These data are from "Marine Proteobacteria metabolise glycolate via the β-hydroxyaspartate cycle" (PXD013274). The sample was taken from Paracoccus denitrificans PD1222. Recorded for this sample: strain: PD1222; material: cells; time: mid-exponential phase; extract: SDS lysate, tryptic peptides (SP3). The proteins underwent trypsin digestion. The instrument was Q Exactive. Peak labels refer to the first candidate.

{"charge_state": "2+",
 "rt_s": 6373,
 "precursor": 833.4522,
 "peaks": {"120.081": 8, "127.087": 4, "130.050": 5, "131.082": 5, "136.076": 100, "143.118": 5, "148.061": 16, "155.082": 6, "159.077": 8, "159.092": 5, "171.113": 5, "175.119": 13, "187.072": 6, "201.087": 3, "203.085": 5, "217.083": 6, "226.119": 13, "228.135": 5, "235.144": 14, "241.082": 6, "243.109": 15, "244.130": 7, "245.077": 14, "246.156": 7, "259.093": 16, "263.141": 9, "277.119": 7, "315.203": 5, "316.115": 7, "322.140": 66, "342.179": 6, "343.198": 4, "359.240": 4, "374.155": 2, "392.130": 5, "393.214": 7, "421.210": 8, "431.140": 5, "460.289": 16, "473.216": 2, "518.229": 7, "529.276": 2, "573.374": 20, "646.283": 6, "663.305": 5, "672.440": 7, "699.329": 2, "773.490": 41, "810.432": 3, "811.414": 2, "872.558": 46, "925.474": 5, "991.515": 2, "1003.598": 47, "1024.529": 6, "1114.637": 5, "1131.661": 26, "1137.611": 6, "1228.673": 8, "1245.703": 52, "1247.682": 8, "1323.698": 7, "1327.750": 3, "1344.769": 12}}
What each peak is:
  175.119 y1
  246.156 y2
  359.240 y3
  460.289 y4
  573.374 y5
  672.440 y6
  773.490 y7
  872.558 y8
  1003.598 y9
  1131.661 y10
  1245.703 y11
  1344.769 y12
  159.077 b2
  322.140 b3
  421.210 b4
  663.305 b6
  1114.637 y10-NH3
  1228.673 y11-NH3
  1327.750 y12-NH3
  518.229 b5-NH3
  646.283 b6-NH3
  131.082 a2
  393.214 a4
  235.144 internal YV-CO
  243.109 internal NQ
  263.141 internal YV
  342.179 internal VNQ
  473.216 internal VNQM
  136.076 immonium Y
Assignment: SAYVNQMVTVLTLAR
Assignment confidence: secure, 99%
Monoisotopic mass: 1664.8920 Da
Error: -1.3 ppm
Share of listed intensity explained: 72%
Bond coverage: 13 of 14
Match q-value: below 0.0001
Order taken from the database: S1-A2